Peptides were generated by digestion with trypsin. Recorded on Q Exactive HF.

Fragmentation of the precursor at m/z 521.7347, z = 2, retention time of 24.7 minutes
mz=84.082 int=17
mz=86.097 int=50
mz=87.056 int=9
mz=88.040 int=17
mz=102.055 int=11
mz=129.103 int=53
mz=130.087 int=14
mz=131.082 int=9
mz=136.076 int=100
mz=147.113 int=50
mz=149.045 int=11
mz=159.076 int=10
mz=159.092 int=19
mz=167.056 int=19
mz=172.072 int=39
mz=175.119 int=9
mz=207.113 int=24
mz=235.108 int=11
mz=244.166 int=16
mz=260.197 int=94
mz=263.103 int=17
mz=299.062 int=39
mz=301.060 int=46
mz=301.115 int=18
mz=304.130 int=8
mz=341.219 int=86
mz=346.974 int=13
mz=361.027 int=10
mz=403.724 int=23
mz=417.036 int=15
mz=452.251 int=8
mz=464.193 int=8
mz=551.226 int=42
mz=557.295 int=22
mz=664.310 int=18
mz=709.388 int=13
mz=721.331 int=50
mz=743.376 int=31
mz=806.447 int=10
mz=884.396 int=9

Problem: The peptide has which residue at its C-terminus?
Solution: R (arginine).

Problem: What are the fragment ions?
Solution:
175.119 → y1
464.193 → y3
551.226 → y4
664.310 → y5
721.331 → y6
884.396 → y7
159.076 → b2
304.130 → b3-H2O
131.082 → a2
86.097 → Imm-L/I
136.076 → Imm-Y

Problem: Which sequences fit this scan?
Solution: GTYGLSC(cam)Q(deam)R (99%)

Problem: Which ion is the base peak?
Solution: m/z 136.076 is identified as Imm-Y, representing the immonium ion of tyrosine.

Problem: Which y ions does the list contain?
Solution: y1, y3, y4, y5, y6 and y7.

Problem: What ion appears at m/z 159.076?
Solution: The identity of the m/z 159.076 peak is b2: the first 2 residues (GT), charge 1+.

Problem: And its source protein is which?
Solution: Apolipoprotein B-100 (APOB, P04114), residues 1499 to 1507.